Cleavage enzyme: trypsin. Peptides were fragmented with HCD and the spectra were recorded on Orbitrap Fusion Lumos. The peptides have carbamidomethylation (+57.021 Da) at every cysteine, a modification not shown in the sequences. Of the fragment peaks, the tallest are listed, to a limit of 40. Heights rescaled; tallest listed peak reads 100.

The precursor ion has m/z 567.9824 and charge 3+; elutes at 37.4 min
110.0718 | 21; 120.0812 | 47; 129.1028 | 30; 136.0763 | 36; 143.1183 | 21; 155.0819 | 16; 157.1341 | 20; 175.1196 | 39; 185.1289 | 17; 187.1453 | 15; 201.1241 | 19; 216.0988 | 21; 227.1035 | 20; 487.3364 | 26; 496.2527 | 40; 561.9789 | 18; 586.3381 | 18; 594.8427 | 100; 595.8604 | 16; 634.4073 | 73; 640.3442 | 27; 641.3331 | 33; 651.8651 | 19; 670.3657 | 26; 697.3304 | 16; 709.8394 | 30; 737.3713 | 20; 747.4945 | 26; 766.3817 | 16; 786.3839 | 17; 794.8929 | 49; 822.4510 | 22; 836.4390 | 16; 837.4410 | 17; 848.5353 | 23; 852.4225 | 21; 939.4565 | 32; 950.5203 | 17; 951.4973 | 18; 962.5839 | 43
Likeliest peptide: QAVTNPQ(+0.98)NTLFAIKR (0.80); or QAVTNPQN(+0.98)TLFAIKR (0.15)
The doubt is over which residue is modified.
Identified fragments under the best match: 175.1196 = y1 | 487.3364 = y4 | 634.4073 = y5 | 747.4945 = y6 | 848.5353 = y7 | 962.5839 = y8 | 594.8427 = y10²⁺ | 651.8651 = y11²⁺ | 496.2527 = b5-H2O | 561.9789 = precursor-H2O³⁺ | 157.1341 = int. AI-CO | 185.1289 = int. AI | 201.1241 = int. VT | 216.0988 = int. TN | 227.1035 = int. PQ(+0.98) | 120.0812 = F immonium